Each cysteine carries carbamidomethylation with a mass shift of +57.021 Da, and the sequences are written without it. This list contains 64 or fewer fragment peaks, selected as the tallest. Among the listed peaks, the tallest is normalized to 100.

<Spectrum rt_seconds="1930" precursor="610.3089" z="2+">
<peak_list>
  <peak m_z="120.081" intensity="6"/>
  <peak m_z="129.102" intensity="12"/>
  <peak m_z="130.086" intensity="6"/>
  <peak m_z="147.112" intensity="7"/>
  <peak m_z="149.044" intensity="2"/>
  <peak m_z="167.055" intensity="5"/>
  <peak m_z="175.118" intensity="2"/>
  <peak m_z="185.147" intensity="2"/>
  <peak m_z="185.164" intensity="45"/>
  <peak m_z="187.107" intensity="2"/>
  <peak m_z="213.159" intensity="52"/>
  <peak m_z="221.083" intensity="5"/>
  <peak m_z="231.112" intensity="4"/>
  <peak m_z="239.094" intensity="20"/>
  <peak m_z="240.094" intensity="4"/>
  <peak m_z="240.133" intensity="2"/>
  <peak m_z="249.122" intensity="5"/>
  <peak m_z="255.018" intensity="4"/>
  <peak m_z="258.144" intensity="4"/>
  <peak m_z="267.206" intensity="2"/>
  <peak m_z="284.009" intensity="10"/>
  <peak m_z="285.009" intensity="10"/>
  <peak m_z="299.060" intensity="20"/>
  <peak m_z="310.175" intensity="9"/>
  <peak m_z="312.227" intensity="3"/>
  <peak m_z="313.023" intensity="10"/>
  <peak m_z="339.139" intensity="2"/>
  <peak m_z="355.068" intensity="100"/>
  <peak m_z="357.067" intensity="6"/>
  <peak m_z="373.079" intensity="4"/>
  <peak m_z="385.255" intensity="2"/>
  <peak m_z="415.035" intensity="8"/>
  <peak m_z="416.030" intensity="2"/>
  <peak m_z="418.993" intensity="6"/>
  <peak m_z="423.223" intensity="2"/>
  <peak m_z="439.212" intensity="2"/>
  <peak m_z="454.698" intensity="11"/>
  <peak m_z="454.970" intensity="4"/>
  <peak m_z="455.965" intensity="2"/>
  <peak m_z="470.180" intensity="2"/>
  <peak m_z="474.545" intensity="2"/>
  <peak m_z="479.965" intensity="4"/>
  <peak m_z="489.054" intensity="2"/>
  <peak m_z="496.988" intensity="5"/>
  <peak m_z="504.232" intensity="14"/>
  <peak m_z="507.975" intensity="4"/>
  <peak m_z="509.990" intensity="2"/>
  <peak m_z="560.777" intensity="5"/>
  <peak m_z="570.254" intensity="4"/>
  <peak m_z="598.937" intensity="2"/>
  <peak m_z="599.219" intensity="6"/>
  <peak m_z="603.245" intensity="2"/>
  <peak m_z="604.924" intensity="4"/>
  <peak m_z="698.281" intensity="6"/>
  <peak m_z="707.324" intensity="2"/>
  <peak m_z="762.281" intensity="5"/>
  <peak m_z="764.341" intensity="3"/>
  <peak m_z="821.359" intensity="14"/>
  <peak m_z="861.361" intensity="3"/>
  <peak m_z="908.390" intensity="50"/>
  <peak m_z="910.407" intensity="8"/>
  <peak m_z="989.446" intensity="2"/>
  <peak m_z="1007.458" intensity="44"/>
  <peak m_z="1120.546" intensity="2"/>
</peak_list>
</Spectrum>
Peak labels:
129.10: y1-18
130.09: y1-17
147.11: y1
185.16: a2
187.11: internal-VS
213.16: b2
310.18: y2
312.23: b3
339.14: internal-SGGH
439.21: y3
454.70: y8^2
504.23: y9^2
560.78: y10^2
570.25: y4
764.34: y6
821.36: y7
908.39: y8
989.45: y9-18
1007.46: y9
1120.55: y10
Best candidate: VLVSGGHMEYK
P(correct): 99%
Could also be: none
Modifications: none
Error: -2.8 ppm
Source protein: Inhibitor of Bruton tyrosine kinase (IBTK, Q9P2D0)
Neutral mass: 1218.603 Da
Stretches of unproven order: G6-H7

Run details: Biological source: Homo sapiens. Digestion protease: trypsin. Ions fragmented via HCD.